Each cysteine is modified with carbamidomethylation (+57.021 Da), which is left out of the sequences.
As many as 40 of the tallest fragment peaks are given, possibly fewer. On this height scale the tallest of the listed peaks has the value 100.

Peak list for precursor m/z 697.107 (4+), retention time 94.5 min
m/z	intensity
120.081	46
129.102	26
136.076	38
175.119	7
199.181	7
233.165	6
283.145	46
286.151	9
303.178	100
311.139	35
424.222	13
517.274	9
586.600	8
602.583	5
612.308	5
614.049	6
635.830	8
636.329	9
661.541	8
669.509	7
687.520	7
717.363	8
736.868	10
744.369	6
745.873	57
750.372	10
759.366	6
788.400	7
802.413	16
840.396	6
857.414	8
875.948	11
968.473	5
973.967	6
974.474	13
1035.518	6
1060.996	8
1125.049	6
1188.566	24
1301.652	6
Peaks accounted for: immonium F = 120.081, immonium Y = 136.076, y1 = 175.119, a2 = 283.145, y2-17 = 286.151, y2 = 303.178, b2 = 311.139, b3 = 424.222, y4 = 517.274, y10^2 = 635.830, y10^2+i = 636.329, y11^2 = 717.363, y12-18^2 = 736.868, y12^2 = 745.873, y19^3 = 750.372, y13^2 = 802.413, y7 = 857.414, y14^2 = 875.948, b9 = 1035.518, y18^2 = 1060.996, y19^2 = 1125.049
Likeliest peptide: YFLLKN[Ammonia-loss]DGTFIGYKERPQDVDQR
Reliability: favoured

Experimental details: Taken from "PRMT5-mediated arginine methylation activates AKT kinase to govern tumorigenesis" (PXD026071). The sample originates from Homo sapiens. Sample conditions: strain: HEK293T; material: cells; genotype: HA-AKT1 overexpression; time: 48 h post transfection; extract: HA immunoprecipitation, AKT1 gel band. For digestion, trypsin was used. Fragmentation: HCD; instrument: Orbitrap Fusion Lumos.